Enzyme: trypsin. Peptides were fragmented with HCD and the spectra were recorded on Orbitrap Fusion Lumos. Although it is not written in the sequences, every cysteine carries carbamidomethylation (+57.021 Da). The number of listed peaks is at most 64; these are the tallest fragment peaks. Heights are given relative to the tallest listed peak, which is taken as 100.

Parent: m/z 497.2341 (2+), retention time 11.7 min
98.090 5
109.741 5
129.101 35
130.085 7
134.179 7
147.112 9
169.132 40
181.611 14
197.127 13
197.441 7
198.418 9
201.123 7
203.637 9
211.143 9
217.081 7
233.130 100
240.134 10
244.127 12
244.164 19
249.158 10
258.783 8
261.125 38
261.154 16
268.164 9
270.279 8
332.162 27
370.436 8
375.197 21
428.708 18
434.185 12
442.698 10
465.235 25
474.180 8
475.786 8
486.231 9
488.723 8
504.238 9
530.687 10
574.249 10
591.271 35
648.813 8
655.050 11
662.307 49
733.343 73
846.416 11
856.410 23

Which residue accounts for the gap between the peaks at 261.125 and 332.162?
Observed 71.037, residue mass 71.037, matched to alanine (A).

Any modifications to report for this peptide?
The answer is yes: oxidation on M1.

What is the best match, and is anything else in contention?
M(+15.99)LAASENNK, 0.99

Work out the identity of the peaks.
| m/z | ion |
|---|---|
| 147.112 | y1 +K |
| 261.154 | y2 +N |
| 375.197 | y3 +N |
| 504.238 | y4 +E |
| 591.271 | y5 +S |
| 662.307 | y6 +A |
| 733.343 | y7 +A |
| 261.125 | b2 +M(+15.99)L |
| 332.162 | b3 +A |
| 129.101 | y1-H2O |
| 130.085 | y1-NH3 |
| 244.127 | y2-NH3 |
| 486.231 | y4-H2O |
| 574.249 | y5-NH3 |
| 197.127 | b2-CH4SO |
| 268.164 | b3-CH4SO |
| 233.130 | a2 |
| 465.235 | parent-CH4SO²⁺ |
| 488.723 | parent-NH3²⁺ |
| 217.081 | SE internal |